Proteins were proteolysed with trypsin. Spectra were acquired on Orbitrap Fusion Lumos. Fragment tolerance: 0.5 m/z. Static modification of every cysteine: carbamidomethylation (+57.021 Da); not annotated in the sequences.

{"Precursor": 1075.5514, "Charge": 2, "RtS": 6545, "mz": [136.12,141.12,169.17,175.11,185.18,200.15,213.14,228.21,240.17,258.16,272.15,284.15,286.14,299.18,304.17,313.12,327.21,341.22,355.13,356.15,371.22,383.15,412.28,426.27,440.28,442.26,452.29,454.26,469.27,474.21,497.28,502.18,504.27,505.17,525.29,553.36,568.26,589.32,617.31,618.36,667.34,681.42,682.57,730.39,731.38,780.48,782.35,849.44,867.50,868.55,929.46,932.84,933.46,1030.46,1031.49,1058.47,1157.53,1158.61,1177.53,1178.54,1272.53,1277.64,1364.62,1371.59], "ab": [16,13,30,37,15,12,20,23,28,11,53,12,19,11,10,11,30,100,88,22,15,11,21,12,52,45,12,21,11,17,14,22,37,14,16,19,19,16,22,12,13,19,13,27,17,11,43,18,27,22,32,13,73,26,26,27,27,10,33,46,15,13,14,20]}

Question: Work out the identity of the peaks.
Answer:
| m/z | ion |
|---|---|
| 175.11 | y1 +R |
| 304.17 | y2 +E |
| 504.27 | y4 +SI |
| 617.31 | y5 +I |
| 730.39 | y6 +L |
| 867.50 | y7 +H |
| 1030.46 | y8 +Y |
| 1177.53 | y9 +F |
| 589.32 | y9 2+ |
| 933.46 | y16 2+ |
| 286.14 | b3 +DGL |
| 383.15 | b4 +P |
| 454.26 | b5 +A |
| 525.29 | b6 +A |
| 258.16 | a3 |
| 355.13 | a4 |
| 426.27 | a5 |
| 497.28 | a6 |
| 136.12 | imm. Y |
| 505.17 | y4 iso1 |

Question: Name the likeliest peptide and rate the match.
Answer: DGLPAADFSVFYHLISIER
Estimated probability: 99%

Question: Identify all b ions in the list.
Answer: b3, b4, b5 and b6.

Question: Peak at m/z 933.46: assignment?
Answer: You are looking at y16 2+ at m/z 933.46, which corresponds to the last 16 residues (PAADFSVFYHLISIER), charge 2+.

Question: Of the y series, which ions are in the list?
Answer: y1, y2, y4, y5, y6, y7, y8, y9 and y16.

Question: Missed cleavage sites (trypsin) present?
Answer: Missed sites: 0.